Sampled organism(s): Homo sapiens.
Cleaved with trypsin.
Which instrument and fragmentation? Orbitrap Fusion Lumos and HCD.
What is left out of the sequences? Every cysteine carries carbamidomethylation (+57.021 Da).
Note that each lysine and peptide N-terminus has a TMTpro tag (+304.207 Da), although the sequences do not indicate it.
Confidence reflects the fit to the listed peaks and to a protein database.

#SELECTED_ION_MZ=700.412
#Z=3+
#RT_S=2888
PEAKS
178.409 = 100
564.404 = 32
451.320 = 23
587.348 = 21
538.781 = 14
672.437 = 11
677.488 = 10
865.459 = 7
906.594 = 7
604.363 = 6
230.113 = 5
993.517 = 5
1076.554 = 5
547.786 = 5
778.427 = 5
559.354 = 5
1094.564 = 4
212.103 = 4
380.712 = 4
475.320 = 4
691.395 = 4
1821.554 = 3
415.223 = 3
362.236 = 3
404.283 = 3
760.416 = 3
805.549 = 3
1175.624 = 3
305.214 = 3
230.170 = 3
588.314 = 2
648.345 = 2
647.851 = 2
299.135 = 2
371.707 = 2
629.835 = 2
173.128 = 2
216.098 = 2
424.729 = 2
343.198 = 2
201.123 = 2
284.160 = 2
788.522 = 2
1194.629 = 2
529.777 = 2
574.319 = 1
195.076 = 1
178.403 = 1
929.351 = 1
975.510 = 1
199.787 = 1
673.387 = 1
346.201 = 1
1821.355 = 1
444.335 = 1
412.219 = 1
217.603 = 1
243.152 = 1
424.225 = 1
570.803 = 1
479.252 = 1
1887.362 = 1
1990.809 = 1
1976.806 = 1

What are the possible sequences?
VAESSSQTVTQIIK, 99%

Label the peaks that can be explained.
cleaved tag: 305.214
internal-TQI: 343.198
b1: 404.283
y1: 451.320
b2: 475.320
y2: 564.404
b3: 604.363
b4-H2O: 673.387
y3: 677.488
b4: 691.395
b5-H2O: 760.416
b5: 778.427
y4-NH3: 788.522
y4: 805.549
b6: 865.459
y5: 906.594
b7-H2O: 975.510
b7: 993.517
b8-H2O: 1076.554
b8: 1094.564
b9-H2O: 1175.624

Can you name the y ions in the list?
y1, y2, y3, y4 and y5.

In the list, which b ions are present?
b1, b2, b3, b4, b5, b6, b7 and b8.

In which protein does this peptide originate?
HEAT repeat-containing protein 6 (HEATR6, Q6AI08), residues 528 to 541.

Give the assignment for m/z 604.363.
The ion b3 gives the peak at m/z 604.363; it corresponds to the first 3 residues (VAE), charge 1+.